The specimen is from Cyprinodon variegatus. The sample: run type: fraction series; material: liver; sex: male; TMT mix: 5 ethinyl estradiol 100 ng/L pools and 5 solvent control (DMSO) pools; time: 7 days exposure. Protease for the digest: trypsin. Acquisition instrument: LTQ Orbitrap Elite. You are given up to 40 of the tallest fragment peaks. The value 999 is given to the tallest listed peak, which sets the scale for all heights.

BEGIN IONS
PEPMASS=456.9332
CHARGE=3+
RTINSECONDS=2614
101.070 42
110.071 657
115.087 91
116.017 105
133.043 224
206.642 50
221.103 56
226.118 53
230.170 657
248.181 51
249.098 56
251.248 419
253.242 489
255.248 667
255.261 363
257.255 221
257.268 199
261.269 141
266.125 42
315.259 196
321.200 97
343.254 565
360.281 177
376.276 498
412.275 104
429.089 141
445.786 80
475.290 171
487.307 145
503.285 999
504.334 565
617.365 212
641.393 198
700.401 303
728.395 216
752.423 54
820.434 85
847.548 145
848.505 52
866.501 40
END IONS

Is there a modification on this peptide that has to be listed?
Yes, the peptide has a TMT 6/10/11-plex tag on the N-terminus, carbamidomethylation on C2 and a TMT 6/10/11-plex tag on K7.

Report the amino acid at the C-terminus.
K (lysine).

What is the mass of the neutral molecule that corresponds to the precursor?
The value is 1367.778 Da, the product of (m/z − 1.00728) and 3.

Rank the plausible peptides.
(tmt)-IC(cam)PQHQK(tmt)
Probability correct: 99%
Close rivals: none in contention

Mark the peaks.
imm. Q: 101.070
imm. H: 110.071
imm. C(cam): 133.043
internal PQ: 226.118
whole tag: 230.170
internal QH: 266.125
a1: 315.259
y3++: 321.200
b1: 343.254
y1: 376.276
a2: 475.290
y2-NH3: 487.307
b2: 503.285
y2: 504.334
y3: 641.393
a4: 700.401
b4: 728.395
y4-NH3: 752.423
y5: 866.501

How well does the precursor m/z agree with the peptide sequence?
Since the calculated m/z is 456.9323, the error works out to +2.1 ppm.

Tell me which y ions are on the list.
y1, y2, y3 and y5.

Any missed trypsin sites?
None were missed.